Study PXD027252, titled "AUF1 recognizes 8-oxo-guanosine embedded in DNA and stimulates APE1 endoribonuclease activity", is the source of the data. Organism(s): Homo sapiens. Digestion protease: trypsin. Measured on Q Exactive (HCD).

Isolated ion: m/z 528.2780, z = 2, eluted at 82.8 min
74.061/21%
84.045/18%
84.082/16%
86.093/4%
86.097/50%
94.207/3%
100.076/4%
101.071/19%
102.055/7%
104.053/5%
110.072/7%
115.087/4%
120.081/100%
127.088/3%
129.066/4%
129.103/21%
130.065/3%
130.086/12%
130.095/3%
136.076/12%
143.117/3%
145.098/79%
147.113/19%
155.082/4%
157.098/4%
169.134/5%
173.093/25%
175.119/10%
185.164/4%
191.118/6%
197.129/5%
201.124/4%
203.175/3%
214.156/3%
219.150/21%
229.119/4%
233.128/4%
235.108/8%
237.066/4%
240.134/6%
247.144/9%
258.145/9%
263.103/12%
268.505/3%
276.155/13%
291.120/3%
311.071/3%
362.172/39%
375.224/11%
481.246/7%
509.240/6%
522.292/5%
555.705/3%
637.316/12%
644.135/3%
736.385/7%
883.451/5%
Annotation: 120.08 immonium F | 145.10 a2 | 362.17 FVD internal | 173.09 b2 | 74.06 a1 | 129.10 y1-H2O | 219.15 FV-CO internal | 147.11 y1 | 84.05 immonium E-H2O | 84.08 immonium K-NH3 | 276.16 y2 | 263.10 DF internal | 637.32 y5 | 130.09 y1-NH3 | 375.22 y3 | 247.14 FV internal | 258.15 y2-H2O | 235.11 DF-CO internal | 102.06 immonium E | 736.39 y6 | 509.24 FVDF internal | 522.29 y4 | 883.45 y7 | 229.12 VE internal | 155.08 b2-H2O | 201.12 VE-CO internal
Sequences that fit: {"TAFVDFVEK": "secure"}
PTMs: none
Theoretical neutral mass: 1054.5335 Da
Share of listed intensity explained: 71%
Cleavages seen: 7 of 8
Protein match: Transcription factor COE3 (EBF3, Q9H4W6)
Position in protein: 87-95
Residues the ladder does not order: T1-A2